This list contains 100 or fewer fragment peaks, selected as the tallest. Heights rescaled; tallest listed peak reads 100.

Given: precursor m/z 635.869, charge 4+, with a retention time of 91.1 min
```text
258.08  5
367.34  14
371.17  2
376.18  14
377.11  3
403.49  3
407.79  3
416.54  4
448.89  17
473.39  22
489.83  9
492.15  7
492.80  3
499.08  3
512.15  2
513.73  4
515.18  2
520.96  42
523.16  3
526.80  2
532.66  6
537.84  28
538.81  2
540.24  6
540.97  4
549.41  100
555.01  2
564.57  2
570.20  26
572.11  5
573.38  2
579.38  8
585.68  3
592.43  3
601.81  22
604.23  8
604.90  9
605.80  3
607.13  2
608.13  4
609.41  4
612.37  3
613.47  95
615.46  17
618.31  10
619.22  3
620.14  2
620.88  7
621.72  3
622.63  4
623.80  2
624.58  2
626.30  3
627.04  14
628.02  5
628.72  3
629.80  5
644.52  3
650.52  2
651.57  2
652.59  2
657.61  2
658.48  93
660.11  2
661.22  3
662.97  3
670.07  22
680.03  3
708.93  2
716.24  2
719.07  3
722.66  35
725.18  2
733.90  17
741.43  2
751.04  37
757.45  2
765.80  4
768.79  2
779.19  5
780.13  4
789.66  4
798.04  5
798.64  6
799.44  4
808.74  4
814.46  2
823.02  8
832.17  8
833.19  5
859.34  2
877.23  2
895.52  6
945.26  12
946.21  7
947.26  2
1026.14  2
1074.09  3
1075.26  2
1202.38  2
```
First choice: [+229.1629]-MAWTLIEQLQGGSYK[+229.1629]K[+229.1629]
Probability correct: 99%
Other candidates: n/a
Mods: a TMT 6/10/11-plex tag on the N-terminus, a TMT 6/10/11-plex tag on K15 and a TMT 6/10/11-plex tag on K16; Chemical formula: C108[13C]12H193N24[15N]3O30S; Backbone bonds with an ion: 11 of 15; Protein match: Gamma-aminobutyric acid type B receptor subunit 1 (Gabbr1, Q9WV18); Residues: 533-548; Taxon: Mus musculus; Observed mass: 2539.447 Da; Order taken from the database: M1-W3, T4-L5, G12-S13
Fragment assignments: y(6) 2+ = 549.41, y(7) 2+ = 613.47, b(9) 2+ = 658.48, y(5) 2+ = 520.96, b(11) 2+ = 751.04, b(10) 2+ = 722.66, b(7) 2+ = 537.84, b(6) 2+ = 473.39, y(8) 2+ = 670.07, b(8) 2+ = 601.81, y(9) 2+ = 733.90, y(3) 2+ = 448.89, y(2) 2+ = 367.34, y(1) = 376.18, b(6) = 945.26, b(3) = 618.31, y(9) 3+ = 489.83, b(5) = 832.17, b(13) 2+ = 823.02, b(6) 13C = 946.21, b(5) 13C = 833.19, b(3) 13C = 619.22, y(1) 13C = 377.11

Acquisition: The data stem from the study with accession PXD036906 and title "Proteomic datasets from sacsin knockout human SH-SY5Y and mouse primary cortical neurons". Sample organism: Mus musculus. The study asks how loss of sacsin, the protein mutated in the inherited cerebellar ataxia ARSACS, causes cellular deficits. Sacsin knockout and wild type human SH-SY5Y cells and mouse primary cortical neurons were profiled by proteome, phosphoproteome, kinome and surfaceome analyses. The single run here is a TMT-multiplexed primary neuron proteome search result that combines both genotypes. The proteins were cleaved with trypsin. Fragmentation method: CID. Fragment tolerance: 0.5 m/z.